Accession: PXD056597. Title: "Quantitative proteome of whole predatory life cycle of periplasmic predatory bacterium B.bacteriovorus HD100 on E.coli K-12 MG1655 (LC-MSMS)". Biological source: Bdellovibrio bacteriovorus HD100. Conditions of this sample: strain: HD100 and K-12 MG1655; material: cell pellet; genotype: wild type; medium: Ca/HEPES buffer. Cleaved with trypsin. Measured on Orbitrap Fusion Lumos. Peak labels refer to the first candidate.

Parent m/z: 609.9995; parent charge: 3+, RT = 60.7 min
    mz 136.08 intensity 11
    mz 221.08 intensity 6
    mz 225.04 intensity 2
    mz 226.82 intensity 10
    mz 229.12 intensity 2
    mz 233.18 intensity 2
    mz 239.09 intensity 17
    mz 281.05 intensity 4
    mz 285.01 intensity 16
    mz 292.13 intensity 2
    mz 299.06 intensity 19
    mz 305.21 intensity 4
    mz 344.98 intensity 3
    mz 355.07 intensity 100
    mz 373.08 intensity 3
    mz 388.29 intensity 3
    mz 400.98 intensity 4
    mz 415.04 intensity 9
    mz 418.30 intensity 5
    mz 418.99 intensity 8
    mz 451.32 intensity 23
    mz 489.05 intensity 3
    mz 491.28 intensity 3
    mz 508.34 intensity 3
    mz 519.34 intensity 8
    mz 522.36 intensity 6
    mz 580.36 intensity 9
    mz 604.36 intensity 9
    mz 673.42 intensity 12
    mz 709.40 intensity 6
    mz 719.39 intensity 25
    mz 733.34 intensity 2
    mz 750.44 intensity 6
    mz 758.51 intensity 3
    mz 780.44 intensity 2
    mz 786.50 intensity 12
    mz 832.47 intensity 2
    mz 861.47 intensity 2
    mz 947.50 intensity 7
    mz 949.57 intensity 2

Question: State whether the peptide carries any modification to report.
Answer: Yes, list a TMTpro tag on the N-terminus and a TMTpro tag on K11.

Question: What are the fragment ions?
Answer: y1+ +K(+304.21) 451.32, y2+ +E 580.36, y3+ +E 709.40, y4+ +A 780.44, b2+ +(+304.21)-EG 491.28, b3+ +L 604.36, b4+ +D 719.39, b5+ +L 832.47, b6+ +D 947.50, intact tag 305.21

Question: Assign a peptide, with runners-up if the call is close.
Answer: (+304.21)-EGLDLDTAEEK(+304.21)
P(correct): 99%
Further peaks fit a co-eluting peptide: (+304.21)-LTPGIYQGGNAK(+304.21) (3+), giving b2+ 519.34, y2+ 522.36, b4+ 673.42, y5+ 750.44, b5+ 786.50, b6+ 949.57